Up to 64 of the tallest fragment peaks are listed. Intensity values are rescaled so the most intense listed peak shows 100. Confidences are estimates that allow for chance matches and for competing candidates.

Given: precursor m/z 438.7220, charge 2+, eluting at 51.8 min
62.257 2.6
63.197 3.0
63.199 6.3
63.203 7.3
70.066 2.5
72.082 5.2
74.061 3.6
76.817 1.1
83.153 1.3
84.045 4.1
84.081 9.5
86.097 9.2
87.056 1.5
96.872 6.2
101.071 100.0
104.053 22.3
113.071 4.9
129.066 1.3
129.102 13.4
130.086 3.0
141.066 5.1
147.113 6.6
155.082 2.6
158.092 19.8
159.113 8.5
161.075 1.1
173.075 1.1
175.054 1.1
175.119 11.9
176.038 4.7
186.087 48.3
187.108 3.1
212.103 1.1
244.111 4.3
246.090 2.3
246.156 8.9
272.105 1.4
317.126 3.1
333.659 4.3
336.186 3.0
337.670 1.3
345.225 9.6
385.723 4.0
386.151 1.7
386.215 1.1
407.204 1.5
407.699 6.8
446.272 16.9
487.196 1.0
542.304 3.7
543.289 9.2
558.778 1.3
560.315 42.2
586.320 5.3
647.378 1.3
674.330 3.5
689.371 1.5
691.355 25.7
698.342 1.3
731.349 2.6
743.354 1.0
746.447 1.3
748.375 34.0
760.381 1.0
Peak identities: y1 +R (175.119) | y2 +A (246.156) | y3 +V (345.225) | y4 +T (446.272) | y5 +N (560.315) | y6 +M (691.355) | y7 +G (748.375) | b1 +(cam)-A (129.066) | b2 +G (186.087) | b3 +M (317.126) | y5-18 (542.304) | y5-17 (543.289) | y6-17 (674.330) | y6-17^2 (337.670) | y7-17 (731.349) | a1 (101.071) | a2 (158.092) | int. MN (246.090) | Imm-V (72.082) | Imm-T (74.061) | Imm-N (87.056) | Imm-M (104.053)
Proposed peptide: (cam)-AGMNTVAR
Confidence: fairly confident, 85%
Mods: carbamidomethylation on the N-terminus; Matched intensity: 71%; Bonds covered: 7 of 7; Neutral mass: 875.429 Da; Order not shown by the fragments: none

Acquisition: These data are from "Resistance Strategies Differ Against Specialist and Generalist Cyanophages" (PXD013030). Experimental condition: organism: Synechococcus; treatment: cyanophage infection. Protease: trypsin. Spectra were acquired by HCD fragmentation; the instrument was Q Exactive.